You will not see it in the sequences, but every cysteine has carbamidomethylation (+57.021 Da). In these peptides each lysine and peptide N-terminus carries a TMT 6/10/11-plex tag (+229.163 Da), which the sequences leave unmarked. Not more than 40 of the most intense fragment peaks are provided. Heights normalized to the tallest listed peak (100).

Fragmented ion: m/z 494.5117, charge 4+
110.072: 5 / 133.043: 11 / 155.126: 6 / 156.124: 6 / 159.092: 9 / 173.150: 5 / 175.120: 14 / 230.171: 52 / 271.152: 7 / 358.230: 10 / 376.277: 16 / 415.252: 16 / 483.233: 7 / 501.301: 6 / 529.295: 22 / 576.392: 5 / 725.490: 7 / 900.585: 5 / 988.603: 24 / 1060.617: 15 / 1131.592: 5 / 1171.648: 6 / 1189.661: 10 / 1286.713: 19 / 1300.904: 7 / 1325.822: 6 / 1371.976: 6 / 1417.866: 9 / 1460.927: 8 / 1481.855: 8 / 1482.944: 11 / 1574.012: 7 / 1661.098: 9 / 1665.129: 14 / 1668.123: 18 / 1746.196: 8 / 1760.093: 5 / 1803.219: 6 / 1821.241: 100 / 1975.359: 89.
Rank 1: GAGNCPECGTPLRK, 99%
PTMs: only the fixed ones
Elemental formula: C76[13C]8H141N23[15N]2O25S2
Calculated mass: 1974.0181 Da
Precursor error: -0.2 ppm
Bond coverage: 8 of 13
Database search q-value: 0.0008
Species: Homo sapiens
Fragment assignments: 230.17 (intact tag), 529.30 (b4), 1286.71 (y9), 376.28 (y1), 415.25 (b3), 1060.62 (y7), 133.04 (immonium C(cam)), 358.23 (b2), 1189.66 (y8), 725.49 (y4-NH3), 1171.65 (y8-H2O), 501.30 (a4), 900.59 (y6)

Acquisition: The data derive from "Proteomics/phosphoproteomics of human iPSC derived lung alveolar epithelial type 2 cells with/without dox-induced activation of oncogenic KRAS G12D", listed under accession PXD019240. Derived from Homo sapiens. Enzyme: trypsin. Acquired on Q Exactive HF-X. Fragment m/z values are singly charged equivalents where a charge could be assigned, and as recorded otherwise.